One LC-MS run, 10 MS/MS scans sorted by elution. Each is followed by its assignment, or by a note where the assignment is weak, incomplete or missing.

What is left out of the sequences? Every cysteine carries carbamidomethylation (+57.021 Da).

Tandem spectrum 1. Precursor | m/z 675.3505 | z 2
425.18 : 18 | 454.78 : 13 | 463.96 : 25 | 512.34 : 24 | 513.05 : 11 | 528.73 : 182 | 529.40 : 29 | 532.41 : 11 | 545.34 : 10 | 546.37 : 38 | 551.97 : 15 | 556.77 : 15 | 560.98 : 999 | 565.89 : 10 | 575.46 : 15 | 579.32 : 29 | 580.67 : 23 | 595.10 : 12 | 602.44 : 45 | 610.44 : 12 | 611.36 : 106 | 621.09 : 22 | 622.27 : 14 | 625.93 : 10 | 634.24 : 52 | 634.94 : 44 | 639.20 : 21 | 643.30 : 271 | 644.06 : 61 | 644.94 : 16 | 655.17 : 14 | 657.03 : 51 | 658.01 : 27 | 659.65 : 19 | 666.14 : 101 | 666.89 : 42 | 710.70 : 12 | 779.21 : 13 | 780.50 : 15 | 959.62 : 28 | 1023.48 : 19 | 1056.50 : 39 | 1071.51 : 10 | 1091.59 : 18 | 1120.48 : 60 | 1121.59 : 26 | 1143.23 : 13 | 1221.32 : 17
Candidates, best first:
- KTPPM[Oxidation]PLGSSYR	0.85
- another sequence or form	0.15
Marked peaks: 463.96 [y8++] | 512.34 [y4+] | 560.98 [y10++] | 602.44 [y11-H2O++] | 611.36 [y11++] | 666.14 [p-H2O++] | 1120.48 [y10+] | 1121.59 [y10+ iso1]

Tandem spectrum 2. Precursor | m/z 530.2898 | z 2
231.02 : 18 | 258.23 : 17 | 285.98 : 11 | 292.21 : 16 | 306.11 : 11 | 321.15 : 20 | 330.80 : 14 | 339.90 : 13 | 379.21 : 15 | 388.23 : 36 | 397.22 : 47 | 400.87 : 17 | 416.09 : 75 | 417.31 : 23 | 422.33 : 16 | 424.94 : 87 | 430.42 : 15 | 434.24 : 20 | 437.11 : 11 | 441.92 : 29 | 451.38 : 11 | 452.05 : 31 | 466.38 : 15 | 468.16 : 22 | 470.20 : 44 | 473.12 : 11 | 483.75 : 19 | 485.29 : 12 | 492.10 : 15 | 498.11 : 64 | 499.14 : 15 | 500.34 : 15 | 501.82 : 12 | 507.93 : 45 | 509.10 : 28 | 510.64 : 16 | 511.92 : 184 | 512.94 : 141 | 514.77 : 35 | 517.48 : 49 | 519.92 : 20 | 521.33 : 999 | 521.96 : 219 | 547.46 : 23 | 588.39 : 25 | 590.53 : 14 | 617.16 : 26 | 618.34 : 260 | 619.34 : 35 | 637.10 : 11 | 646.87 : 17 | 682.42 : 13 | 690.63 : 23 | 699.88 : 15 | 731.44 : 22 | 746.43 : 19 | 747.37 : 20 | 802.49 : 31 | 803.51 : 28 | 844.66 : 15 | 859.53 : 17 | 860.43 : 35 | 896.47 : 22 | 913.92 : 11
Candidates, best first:
- QEAITEAVAK	0.85
- another sequence or form	0.15
Marked peaks: 388.23 [y4+] | 521.33 [p-H2O++] | 618.34 [y6+] | 619.34 [y6+ iso1] | 731.44 [y7+] | 802.49 [y8+] | 896.47 [b9-NH3+]

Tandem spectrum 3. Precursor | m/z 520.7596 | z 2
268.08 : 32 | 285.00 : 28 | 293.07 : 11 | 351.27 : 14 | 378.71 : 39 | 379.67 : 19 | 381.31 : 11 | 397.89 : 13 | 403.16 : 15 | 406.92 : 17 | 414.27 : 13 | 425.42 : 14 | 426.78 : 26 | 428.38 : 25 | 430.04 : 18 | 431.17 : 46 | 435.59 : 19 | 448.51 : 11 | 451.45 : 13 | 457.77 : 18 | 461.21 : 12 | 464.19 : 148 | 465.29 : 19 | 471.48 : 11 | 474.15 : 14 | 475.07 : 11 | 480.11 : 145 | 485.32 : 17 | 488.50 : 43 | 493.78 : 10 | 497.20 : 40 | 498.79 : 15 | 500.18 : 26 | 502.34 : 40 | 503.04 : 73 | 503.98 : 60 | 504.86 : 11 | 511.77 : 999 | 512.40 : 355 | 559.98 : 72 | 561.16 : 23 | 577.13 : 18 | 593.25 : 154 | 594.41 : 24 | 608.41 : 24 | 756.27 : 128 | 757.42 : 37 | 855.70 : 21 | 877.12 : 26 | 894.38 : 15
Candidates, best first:
- QGVYEGLM[Oxidation]K	0.85
- another sequence or form	0.15
Marked peaks: 268.08 [b3-NH3+] | 285.00 [b3+] | 378.71 [y6++] | 428.38 [y7++] | 431.17 [b4-NH3+] | 464.19 [y4+] | 465.29 [y4+ iso1] | 511.77 [p-H2O++] | 593.25 [y5+] | 594.41 [y5+ iso1] | 756.27 [y6+] | 757.42 [y6+ iso1]

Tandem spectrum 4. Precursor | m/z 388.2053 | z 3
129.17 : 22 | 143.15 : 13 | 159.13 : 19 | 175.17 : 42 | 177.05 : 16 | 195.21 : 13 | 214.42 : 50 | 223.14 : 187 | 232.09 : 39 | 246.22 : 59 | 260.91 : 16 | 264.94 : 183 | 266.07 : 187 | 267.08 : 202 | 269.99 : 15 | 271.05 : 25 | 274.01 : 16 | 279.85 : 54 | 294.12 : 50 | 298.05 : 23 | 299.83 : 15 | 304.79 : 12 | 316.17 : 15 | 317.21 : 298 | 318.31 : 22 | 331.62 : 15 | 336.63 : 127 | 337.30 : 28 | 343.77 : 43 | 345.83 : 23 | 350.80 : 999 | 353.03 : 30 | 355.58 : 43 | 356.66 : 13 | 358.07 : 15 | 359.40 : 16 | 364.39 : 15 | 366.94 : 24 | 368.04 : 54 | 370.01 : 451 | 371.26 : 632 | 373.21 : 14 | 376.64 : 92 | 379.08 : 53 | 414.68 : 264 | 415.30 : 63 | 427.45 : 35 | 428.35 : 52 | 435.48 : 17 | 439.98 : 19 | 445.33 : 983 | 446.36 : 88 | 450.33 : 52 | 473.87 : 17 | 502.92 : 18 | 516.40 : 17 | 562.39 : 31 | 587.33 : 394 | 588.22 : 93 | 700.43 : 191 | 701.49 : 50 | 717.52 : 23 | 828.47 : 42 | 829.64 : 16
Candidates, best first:
- EGDRFLQAAR	0.90
Marked peaks: 175.17 [y1+] | 223.14 [y4++] | 246.22 [y2+] | 279.85 [y5++] | 317.21 [y3+] | 350.80 [b6-H2O++] | 414.68 [b7-H2O++] | 428.35 [y4-NH3+] | 445.33 [y4+] | 446.36 [y4+ iso1] | 587.33 [b5-H2O+] | 588.22 [b5-H2O+ iso1] | 700.43 [b6-H2O+] | 701.49 [b6-H2O+ iso1] | 828.47 [b7-H2O+] | 829.64 [b7-H2O+ iso1]

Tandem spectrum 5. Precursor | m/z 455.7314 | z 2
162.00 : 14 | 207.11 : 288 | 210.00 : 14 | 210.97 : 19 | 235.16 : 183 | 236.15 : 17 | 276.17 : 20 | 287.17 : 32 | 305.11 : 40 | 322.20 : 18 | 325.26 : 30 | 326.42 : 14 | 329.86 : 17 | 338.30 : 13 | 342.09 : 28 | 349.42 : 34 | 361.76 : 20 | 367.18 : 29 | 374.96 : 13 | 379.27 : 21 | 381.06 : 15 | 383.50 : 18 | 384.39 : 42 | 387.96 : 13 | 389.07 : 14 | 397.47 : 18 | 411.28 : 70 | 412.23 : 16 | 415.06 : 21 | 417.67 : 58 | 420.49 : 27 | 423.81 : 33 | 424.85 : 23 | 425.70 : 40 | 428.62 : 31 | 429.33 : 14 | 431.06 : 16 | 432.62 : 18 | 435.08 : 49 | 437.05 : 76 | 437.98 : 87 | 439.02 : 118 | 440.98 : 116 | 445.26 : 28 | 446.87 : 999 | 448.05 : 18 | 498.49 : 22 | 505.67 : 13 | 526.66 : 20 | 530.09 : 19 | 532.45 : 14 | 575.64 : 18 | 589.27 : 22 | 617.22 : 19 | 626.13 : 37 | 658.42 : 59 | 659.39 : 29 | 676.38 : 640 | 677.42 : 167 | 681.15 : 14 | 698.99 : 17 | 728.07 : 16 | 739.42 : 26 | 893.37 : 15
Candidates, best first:
- SFSEALEK	0.65
- another sequence or form	0.35
Marked peaks: 207.11 [a2+] | 235.16 [b2+] | 276.17 [y2+] | 446.87 [p-H2O++] | 589.27 [y5+] | 658.42 [y6-H2O+] | 676.38 [y6+] | 677.42 [y6+ iso1]

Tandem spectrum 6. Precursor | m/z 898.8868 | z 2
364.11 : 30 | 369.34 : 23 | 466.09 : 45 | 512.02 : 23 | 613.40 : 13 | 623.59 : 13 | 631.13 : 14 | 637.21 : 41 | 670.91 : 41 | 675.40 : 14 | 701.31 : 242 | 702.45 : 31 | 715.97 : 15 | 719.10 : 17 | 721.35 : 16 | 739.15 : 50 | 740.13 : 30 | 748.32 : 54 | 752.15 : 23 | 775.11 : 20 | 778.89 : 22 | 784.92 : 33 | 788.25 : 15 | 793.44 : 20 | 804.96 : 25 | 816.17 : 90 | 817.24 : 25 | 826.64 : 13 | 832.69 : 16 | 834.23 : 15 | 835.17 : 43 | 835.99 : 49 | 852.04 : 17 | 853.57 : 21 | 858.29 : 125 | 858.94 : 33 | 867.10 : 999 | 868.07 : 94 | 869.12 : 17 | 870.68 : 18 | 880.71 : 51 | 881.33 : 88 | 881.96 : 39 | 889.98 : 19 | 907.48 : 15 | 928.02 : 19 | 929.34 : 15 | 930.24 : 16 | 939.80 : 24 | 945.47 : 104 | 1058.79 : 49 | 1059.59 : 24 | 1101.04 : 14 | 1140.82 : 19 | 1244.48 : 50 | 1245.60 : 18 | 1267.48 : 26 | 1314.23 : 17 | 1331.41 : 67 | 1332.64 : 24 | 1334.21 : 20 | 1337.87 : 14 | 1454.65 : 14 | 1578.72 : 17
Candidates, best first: none found

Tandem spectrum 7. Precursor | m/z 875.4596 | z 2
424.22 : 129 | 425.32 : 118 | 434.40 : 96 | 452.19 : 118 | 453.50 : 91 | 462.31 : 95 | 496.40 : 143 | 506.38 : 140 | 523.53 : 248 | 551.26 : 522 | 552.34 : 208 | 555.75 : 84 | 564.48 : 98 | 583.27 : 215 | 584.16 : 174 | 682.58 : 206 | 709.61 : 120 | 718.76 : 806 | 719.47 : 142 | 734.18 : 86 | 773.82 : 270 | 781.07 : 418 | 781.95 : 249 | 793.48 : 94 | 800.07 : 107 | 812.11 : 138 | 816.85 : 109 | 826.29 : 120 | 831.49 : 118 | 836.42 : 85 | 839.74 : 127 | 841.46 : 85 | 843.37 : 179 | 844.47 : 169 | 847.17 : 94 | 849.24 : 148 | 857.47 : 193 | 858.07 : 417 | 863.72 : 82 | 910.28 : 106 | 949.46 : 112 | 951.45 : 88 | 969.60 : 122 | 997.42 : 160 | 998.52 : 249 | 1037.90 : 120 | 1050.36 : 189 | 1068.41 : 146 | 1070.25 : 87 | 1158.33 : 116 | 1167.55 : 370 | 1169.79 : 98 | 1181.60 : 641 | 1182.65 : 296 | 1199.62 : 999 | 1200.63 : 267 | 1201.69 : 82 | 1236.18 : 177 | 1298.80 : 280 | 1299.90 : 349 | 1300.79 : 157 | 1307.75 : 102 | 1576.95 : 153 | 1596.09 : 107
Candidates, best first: no peptide assigned

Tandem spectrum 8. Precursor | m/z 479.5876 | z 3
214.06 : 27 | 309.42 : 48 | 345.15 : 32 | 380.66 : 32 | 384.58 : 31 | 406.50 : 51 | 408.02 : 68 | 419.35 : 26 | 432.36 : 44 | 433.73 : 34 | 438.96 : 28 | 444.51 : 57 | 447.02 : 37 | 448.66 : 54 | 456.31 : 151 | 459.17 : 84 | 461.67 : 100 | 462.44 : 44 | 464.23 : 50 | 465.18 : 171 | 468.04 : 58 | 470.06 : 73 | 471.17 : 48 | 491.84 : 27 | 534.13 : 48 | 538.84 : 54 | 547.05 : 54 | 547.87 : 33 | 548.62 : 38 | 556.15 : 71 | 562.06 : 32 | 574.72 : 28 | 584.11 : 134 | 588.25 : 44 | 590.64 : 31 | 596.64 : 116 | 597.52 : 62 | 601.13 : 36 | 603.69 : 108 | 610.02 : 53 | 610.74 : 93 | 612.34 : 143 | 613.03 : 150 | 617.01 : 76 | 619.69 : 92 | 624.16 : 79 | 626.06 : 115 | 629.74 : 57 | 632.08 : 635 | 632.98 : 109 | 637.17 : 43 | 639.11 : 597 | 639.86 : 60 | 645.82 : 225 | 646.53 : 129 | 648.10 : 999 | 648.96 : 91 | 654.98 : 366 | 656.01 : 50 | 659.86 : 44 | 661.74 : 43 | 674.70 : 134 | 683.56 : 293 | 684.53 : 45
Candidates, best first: no reliable match

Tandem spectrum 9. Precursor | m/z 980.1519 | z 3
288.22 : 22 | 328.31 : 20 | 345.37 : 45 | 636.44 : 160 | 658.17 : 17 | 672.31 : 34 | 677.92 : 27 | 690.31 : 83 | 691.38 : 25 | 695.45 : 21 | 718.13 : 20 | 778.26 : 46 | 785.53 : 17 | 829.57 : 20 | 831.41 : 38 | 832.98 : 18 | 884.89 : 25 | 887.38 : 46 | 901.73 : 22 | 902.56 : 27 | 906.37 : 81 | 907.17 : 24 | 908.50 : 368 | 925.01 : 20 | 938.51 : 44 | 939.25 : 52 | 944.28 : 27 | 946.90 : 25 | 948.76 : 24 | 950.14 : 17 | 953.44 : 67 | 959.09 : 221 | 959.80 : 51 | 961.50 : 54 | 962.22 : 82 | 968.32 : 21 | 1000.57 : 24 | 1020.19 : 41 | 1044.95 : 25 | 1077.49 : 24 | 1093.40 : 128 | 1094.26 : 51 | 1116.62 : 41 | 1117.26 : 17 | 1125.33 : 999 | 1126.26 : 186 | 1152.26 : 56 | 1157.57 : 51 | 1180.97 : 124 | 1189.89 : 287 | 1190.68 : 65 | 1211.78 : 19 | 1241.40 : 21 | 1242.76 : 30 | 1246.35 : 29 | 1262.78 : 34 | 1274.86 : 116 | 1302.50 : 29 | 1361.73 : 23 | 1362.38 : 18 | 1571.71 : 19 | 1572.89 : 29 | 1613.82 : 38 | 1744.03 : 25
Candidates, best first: not identified

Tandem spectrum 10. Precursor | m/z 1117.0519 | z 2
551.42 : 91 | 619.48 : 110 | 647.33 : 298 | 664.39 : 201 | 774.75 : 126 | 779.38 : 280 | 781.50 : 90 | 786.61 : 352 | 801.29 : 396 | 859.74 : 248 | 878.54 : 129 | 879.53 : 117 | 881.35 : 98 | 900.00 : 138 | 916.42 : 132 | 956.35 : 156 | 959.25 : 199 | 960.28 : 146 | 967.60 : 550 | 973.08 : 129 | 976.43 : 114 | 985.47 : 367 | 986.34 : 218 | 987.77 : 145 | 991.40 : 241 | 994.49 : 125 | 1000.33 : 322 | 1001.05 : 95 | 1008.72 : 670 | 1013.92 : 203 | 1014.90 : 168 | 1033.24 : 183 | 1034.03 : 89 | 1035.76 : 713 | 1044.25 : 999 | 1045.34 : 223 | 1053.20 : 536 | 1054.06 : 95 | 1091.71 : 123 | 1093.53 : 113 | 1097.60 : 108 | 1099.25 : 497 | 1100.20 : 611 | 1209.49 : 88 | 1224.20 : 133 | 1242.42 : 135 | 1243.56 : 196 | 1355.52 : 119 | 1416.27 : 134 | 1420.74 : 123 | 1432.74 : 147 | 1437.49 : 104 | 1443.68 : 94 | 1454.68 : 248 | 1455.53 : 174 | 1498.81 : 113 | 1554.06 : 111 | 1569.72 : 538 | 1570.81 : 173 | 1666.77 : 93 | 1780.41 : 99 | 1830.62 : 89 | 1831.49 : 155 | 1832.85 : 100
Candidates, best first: no reliable match

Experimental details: Taxon: Trypanosoma brucei. Sample details: material: cell lysate; treatment: affinity pull-down with TbUMSBP2 bait; extract: high-salt eluate, SDS-PAGE gel band, tryptic digest. Digestion protease: trypsin. Spectra were acquired by CID fragmentation; the instrument was LTQ Orbitrap. Fragment tolerance: 0.5 m/z.